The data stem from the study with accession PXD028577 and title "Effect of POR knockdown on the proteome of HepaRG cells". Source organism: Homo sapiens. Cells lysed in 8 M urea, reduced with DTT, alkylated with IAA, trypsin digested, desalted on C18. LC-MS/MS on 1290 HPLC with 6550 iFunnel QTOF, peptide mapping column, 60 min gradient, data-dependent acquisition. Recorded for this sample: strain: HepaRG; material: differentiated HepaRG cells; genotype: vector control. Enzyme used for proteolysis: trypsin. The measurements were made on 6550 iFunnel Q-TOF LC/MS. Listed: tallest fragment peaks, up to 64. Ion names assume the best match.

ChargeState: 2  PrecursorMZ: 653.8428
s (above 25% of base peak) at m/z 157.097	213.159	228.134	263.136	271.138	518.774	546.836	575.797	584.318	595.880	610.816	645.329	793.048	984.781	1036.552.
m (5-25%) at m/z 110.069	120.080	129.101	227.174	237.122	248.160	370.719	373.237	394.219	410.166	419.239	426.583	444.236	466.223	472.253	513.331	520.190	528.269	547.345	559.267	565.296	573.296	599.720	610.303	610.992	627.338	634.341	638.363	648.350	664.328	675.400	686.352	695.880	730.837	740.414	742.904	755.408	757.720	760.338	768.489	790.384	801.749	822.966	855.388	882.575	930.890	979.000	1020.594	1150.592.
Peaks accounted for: -
Top candidate: no peptide assigned